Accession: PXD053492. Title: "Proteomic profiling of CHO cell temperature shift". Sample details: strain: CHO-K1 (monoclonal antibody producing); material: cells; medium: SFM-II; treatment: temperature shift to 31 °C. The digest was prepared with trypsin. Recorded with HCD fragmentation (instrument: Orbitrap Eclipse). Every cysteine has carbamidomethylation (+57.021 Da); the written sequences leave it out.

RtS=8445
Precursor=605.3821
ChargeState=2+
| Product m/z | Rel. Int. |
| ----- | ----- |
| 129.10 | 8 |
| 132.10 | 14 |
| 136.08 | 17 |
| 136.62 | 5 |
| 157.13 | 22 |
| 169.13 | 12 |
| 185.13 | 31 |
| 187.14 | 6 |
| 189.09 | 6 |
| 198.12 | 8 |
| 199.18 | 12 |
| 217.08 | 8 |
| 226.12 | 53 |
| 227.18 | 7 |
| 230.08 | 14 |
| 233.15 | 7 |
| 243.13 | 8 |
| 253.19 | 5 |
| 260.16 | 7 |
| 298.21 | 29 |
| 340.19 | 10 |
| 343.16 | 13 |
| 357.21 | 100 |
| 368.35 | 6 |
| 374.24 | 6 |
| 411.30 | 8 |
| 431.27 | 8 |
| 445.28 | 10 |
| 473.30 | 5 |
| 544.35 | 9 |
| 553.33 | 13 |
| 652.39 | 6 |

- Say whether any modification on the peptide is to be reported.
  Negative.

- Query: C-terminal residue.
  Leucine or isoleucine [L/I].

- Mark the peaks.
  132.10 → y1
260.16 → y2
357.21 → y3
553.33 → y5
652.39 → y6
185.13 → b2
298.21 → b3
411.30 → b4
243.13 → y2-NH3
340.19 → y3-NH3
157.13 → a2
198.12 → internal PQ-CO
199.18 → internal II-CO
226.12 → internal PQ
227.18 → internal II
374.24 → internal IIF

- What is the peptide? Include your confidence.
  AIIIFVPVPQL (99%)

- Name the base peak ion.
  The signal at m/z 357.21 corresponds to y3, namely the last 3 residues (PQL), charge 1+.

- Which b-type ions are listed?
  b2, b3 and b4.